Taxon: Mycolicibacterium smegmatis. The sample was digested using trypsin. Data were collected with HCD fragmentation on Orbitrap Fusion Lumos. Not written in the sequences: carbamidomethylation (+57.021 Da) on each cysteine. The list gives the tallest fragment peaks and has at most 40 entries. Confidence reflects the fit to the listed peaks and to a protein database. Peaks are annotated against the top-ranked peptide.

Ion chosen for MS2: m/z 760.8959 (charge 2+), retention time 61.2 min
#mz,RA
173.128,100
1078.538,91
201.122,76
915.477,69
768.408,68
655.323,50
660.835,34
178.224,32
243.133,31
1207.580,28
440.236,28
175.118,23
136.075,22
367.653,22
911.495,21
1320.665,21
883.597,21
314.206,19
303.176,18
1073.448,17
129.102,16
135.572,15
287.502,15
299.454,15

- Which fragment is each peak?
  y1 +R at 175.118; y3 +GA at 303.176; y4 +H at 440.236; y6 +NT at 655.323; y7 +I at 768.408; y8 +F at 915.477; y9 +Y at 1078.538; y10 +E at 1207.580; y11 +L at 1320.665; y11^2 at 660.835; b2 +TV at 201.122; b3 +L at 314.206; a2 at 173.128; internal-LE at 243.133; Y immonium at 136.075

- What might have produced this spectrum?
  TVLEYFINTHGAR - 99%

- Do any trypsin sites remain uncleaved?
  No missed cleavages.

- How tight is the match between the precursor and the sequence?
  Theoretical m/z 760.8964; mass error -0.7 ppm.

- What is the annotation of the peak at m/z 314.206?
  mz=314.206; ion=b3; description=the first 3 residues (TVL), charge 1+

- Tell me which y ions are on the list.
  y1, y3, y4, y6, y7, y8, y9, y10 and y11.